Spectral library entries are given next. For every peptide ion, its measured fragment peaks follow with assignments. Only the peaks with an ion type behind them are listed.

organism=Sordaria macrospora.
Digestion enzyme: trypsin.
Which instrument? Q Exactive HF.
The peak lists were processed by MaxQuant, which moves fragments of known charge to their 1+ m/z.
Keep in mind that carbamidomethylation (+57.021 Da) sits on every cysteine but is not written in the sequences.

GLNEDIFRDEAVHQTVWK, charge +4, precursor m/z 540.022
159.092 36 Imm-W
171.113 22 b2
333.192 49 y2
533.308 18 y4
644.338 14 y5-17
661.364 44 y5
798.426 100 y6
814.932 23 y13^2
872.450 32 y14^2
880.465 13 y7-17
1172.521 16 b10-17
1189.557 43 b10
1628.855 17 y13
1743.891 26 y14
1872.935 32 y15
1969.940 76 y16-17
1986.970 97 y16
Confidence: 99%

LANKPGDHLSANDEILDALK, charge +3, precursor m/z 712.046
147.113 15 y1
157.133 21 a2
185.128 19 b2
201.124 5 internal LS
243.144 13 internal NK
260.197 13 y2
299.171 9 b3
331.234 17 y3
407.167 8 internal PGDH
446.261 17 y4
508.273 6 b10-18^2
520.250 12 internal PGDHL
559.347 15 y5
667.328 9 b13^2
672.429 8 y6
696.364 7 b7
801.468 10 y7
805.433 27 a8
833.425 57 b8
916.503 13 y8
918.515 20 a9
946.512 13 b9
1011.015 7 y19^2
1030.540 21 y9
1033.538 11 b10
1101.579 19 y10
1188.610 66 y11
1301.688 9 y12
1462.690 25 b14
1689.839 21 y16-18
1707.855 100 y16
1803.871 16 b17
1874.910 7 b18
1932.957 4 y18-17
1949.984 21 y18
Confidence: 99%